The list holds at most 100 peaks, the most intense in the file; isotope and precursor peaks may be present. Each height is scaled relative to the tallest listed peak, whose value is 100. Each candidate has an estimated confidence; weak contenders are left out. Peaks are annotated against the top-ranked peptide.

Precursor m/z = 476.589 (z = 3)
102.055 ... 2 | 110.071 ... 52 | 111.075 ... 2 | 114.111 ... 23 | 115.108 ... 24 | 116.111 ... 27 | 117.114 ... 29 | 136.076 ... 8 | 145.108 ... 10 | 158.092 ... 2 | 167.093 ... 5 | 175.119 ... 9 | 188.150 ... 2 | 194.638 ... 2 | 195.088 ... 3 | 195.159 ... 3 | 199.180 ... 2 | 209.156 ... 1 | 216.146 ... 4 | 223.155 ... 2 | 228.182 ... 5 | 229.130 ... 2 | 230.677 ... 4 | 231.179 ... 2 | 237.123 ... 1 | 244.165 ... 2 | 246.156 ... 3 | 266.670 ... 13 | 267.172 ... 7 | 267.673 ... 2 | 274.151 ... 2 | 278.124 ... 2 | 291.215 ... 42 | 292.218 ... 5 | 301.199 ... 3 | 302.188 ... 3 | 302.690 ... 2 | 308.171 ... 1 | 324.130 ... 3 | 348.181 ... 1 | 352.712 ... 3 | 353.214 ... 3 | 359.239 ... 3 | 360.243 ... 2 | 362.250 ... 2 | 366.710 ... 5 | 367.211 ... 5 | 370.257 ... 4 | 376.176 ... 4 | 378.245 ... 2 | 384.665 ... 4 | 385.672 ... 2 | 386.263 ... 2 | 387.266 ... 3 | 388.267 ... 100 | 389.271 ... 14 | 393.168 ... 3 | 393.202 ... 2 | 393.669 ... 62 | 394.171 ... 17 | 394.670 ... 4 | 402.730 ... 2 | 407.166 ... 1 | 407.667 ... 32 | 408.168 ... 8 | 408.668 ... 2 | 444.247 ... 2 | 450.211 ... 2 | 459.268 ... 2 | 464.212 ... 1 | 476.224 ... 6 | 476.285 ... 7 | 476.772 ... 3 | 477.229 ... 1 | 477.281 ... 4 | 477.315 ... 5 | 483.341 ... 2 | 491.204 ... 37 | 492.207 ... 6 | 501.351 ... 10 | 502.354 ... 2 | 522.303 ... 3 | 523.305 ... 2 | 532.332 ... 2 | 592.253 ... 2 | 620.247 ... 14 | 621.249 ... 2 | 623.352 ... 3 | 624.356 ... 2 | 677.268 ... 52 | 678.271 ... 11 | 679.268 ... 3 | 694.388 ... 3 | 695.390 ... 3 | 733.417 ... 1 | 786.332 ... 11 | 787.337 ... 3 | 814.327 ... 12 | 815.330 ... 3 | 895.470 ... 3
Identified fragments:
102.055,E immonium
110.071,H immonium
111.075,H immonium 13C
114.111,reporter ion
115.108,reporter ion
116.111,reporter ion
117.114,reporter ion
145.108,cleaved tag
167.093,internal GH-CO
188.150,a1
194.638,y2++
195.088,internal GH
216.146,b1
291.215,y1
292.218,y1 13C
308.171,internal GHI
324.130,internal EGH
348.181,a2
370.257,y2-H2O
376.176,b2
388.267,y2
389.271,y2 13C
407.667,b6++
408.168,b6++ 13C
408.668,b6++ 13C2
464.212,b7++
483.341,y3-H2O
491.204,b3
492.207,b3 13C
501.351,y3
502.354,y3 13C
592.253,a4
620.247,b4
621.249,b4 13C
677.268,b5
678.271,b5 13C
679.268,b5 13C2
786.332,a6
787.337,a6 13C
814.327,b6
815.330,b6 13C
Proposed peptide: [+144.1021]-AC[+57.0215]DEGHIIPK[+144.1021]
Match probability: 0.99
Modifications: an iTRAQ 4-plex tag on the N-terminus, carbamidomethylation on C2 and an iTRAQ 4-plex tag on K10
Intensity explained: 69%
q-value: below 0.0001
Protein match: Isovaleryl-CoA dehydrogenase, mitochondrial (Ivd, Q9JHI5)
Organism: Mus musculus
Stretches of unproven order: none

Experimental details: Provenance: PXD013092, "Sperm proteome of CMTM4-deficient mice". organism=Mus musculus. Sample conditions: material: sperm; itraq mix: Cmtm4 knockout and wild type. Digestion enzyme: trypsin. What were the spectra measured on? Q Exactive.